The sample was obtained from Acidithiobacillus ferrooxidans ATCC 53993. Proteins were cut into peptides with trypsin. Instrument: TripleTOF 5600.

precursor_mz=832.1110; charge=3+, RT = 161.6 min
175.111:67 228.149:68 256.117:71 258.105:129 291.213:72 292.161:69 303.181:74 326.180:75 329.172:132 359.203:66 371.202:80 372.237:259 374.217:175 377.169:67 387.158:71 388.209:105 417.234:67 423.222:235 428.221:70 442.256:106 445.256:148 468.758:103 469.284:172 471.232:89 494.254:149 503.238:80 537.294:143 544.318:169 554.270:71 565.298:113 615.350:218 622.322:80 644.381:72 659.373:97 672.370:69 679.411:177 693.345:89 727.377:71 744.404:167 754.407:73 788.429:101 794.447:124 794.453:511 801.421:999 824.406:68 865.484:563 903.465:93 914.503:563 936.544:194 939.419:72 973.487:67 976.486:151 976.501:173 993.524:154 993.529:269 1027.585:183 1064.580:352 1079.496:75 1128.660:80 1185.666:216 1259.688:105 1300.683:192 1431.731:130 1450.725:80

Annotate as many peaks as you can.
* 303.181 = y3
* 374.217 = y4
* 445.256 = y5
* 544.318 = y6
* 615.350 = y7
* 744.404 = y8
* 801.421 = y9
* 914.503 = y10
* 1027.585 = y11
* 1128.660 = y12
* 1185.666 = y13
* 1300.683 = y14
* 1431.731 = y15
* 372.237 = b2
* 469.284 = b3
* 428.221 = y5-17
* 727.377 = y8-17
* 1450.725 = b14-17

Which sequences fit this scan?
#1 (+144.10)-INPPLNAAGAMDGTLLGEAVAAAGR (confident)

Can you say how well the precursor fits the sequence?
The calculated m/z is 832.1117, so the error is -0.8 ppm.